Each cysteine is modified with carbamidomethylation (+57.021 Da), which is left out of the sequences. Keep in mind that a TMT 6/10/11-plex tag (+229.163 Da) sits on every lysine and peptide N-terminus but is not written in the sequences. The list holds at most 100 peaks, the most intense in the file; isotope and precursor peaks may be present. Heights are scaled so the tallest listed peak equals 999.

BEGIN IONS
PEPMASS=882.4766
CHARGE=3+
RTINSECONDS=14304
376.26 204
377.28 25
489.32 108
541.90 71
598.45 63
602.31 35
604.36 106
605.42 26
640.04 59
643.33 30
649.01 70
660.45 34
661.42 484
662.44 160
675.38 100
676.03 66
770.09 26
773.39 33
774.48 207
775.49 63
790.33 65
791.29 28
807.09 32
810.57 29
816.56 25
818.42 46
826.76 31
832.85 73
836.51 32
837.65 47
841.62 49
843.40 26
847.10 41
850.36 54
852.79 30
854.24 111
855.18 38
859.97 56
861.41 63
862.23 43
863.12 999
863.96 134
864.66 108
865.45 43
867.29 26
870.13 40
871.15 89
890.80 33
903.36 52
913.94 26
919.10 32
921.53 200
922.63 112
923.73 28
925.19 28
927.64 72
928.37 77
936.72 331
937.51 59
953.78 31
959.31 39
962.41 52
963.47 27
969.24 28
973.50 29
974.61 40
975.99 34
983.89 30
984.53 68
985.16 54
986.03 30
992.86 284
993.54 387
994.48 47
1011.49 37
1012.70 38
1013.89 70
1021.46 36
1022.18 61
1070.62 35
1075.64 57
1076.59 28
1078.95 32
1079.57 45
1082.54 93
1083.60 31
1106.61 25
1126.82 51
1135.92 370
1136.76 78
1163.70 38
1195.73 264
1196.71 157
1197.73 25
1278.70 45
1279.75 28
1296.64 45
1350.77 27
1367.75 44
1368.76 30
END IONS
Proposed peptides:
1. TAFISDFAITADGNAFIGDIK	0.99
Modifications: only the fixed ones | Monoisotopic mass: 2644.4154 Da | Intensity explained: 53% | Cleavages seen: 13 of 20 | Order taken from the database: T1-F7, N14-A15
Identified fragments:
b15++: 863.12
y4: 661.42
b20++: 1135.92
b16++: 936.72
y17++ or b17++: 992.86
b9: 1195.73
y5: 774.48
y1: 376.26
y6: 921.53
b9 isotope: 1196.71
y6 isotope: 922.63
y2: 489.32
y3: 604.36
y11++ or b11-H2O++: 675.38
b8: 1082.54
y5 isotope: 775.49
b10: 1296.64
b11: 1367.75
y7-H2O: 974.61
y9: 1163.70
b7: 1011.49
b8 isotope: 1083.60
b11 isotope: 1368.76
y3 isotope: 605.42
y1 isotope: 377.28
y8: 1106.61

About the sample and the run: Organism(s): Rattus norvegicus. Sample conditions: strain: Han Wistar (RjHan:WI); time: 12 weeks on diet; diet: CDAA and CSAA animals mixed in one TMT plex. Protease: trypsin. MS2 spectra: CID, acquired on Orbitrap Fusion Lumos. Fragment tolerance: 0.5 m/z.